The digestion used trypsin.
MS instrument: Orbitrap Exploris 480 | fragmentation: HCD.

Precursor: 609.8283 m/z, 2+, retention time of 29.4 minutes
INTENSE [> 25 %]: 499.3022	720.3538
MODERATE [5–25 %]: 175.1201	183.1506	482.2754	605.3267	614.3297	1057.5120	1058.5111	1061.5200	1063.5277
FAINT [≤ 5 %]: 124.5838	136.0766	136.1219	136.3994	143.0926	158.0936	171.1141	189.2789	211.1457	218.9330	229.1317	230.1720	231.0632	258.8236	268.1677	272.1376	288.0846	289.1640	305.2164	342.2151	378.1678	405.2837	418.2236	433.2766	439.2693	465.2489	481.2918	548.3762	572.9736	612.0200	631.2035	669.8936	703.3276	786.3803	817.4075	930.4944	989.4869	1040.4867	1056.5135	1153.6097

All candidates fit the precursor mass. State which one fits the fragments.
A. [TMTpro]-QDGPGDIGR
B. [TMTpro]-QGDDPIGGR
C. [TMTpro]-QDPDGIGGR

Option: B; peptide: [TMTpro]-QGDDPIGGR.

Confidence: confident, 99%
Peaks accounted for: y1-NH3 = 158.0936, internal-IG = 171.1141, y1 = 175.1201, internal-PI-CO = 183.1506, internal-PI = 211.1457, internal-DD = 231.0632, internal-PIG = 268.1677, y3-NH3 = 272.1376, internal-GDD = 288.0846, y3 = 289.1640, whole tag = 305.2164, a1 = 405.2837, b1 = 433.2766, y5-NH3 = 482.2754, y5 = 499.3022, b3 = 605.3267, y6 = 614.3297, b4-NH3 = 703.3276, b4 = 720.3538, y8 = 786.3803, b5 = 817.4075, b6 = 930.4944